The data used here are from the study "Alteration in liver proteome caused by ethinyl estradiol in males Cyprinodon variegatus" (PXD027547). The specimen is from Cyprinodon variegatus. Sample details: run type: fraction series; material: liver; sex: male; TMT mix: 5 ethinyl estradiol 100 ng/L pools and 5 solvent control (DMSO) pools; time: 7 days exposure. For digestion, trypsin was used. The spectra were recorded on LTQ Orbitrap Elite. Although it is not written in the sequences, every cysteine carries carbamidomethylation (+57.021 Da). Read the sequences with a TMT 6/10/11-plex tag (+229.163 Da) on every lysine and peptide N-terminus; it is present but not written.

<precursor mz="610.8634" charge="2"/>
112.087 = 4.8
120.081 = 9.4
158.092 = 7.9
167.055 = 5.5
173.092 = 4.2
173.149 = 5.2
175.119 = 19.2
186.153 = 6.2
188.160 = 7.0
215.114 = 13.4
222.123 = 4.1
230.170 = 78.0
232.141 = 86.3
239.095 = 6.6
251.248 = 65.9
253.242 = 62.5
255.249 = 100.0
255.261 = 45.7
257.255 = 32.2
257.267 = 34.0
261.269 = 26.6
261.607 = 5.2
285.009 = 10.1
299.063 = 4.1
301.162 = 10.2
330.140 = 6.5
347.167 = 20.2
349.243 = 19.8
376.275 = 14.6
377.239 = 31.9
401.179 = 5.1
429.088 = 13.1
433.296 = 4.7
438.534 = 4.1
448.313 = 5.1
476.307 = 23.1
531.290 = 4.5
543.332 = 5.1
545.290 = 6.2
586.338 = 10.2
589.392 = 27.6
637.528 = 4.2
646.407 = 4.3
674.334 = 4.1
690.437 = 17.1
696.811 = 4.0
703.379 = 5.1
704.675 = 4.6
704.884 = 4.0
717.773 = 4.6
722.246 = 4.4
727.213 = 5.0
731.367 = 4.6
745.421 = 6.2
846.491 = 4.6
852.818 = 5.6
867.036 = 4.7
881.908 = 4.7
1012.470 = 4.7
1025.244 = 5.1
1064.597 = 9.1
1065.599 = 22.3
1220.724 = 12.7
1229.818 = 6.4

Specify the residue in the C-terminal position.
Arginine (R)

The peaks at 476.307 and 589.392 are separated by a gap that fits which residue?
Observed 113.085, residue mass 113.084, matched to leucine or isoleucine (L/I).

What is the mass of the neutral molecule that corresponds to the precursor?
In daltons, 1219.712, from (m/z − 1.00728) × 2.

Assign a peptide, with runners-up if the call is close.
FVLTLAN[+0.9840]GR - 99%

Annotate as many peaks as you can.
232.141 y2, 230.170 tag ion, 377.239 b1, 589.392 b3, 476.307 b2, 347.167 y3, 349.243 a1, 175.119 y1, 690.437 b4, 215.114 y2-NH3, 1220.724 precursor, 120.081 Imm-F, 158.092 y1-NH3, 330.140 y3-NH3, 745.421 y7, 401.179 y4-NH3, 448.313 a2, 112.087 Imm-R-NH3, 531.290 y5

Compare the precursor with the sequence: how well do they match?
The theoretical value, m/z 610.8637, yields a relative error of -0.4 ppm.

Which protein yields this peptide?
Dehydrogenase/reductase (SDR family) member 1 (A0A3Q2CI36), residues 287 to 295.